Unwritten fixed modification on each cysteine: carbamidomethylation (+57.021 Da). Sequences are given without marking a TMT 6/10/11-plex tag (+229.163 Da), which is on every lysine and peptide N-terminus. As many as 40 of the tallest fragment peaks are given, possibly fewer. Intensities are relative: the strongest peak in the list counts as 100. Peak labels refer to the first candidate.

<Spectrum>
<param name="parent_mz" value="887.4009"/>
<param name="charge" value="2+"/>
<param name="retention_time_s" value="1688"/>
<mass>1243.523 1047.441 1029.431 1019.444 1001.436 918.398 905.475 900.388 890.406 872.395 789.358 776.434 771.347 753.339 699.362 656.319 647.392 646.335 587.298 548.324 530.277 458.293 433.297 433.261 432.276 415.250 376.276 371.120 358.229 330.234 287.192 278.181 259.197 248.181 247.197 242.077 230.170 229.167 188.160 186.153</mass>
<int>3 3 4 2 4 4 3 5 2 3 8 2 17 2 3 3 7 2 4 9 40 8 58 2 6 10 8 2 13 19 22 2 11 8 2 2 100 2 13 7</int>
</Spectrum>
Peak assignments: 376.276 = y1 +K; 433.297 = y2 +G; 548.324 = y3 +D; 647.392 = y4 +V; 776.434 = y5 +E; 905.475 = y6 +E; 287.192 = b1 +G; 358.229 = b2 +A; 415.250 = b3 +G; 530.277 = b4 +D; 587.298 = b5 +G; 656.319 = b6-H3PO4; 771.347 = b7-H3PO4; 900.388 = b8-H3PO4; 1029.431 = b9-H3PO4; 1243.523 = b11-H3PO4; 259.197 = a1; 330.234 = a2; 230.170 = cleaved tag
Assignment: GAGDGS(ph)DEEVDGK, probability 0.99
Elemental formula: C63[13C]8H115N16[15N]2O32P; Calculated mass: 1772.7871 Da; Error: +0.1 ppm; Backbone bonds with an ion: 11 of 12; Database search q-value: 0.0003; Source protein: Myosin-9 (MYH9, P35579); Location: 1938-1950; Measured neutral mass: 1772.787 Da

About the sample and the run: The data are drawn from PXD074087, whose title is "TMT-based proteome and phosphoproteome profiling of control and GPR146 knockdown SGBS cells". Taxon: Homo sapiens. The study asks how the orphan receptor GPR146 shapes protein abundance and phosphorylation signalling in human SGBS preadipocytes. Control and GPR146 knockdown cells (three replicates each) were multiplexed with TMT6plex and analysed as total proteome input and as TiO2-enriched phosphopeptides, each fractionated by high-pH reversed phase. Conditions of this sample: strain: SGBS; material: preadipocyte cells; extract: TiO2-enriched phosphopeptides; multiplexed conditions: control and GPR146 knockdown, 3 replicates each. Proteolysis was carried out with trypsin. Acquisition: HCD on Orbitrap Fusion Lumos.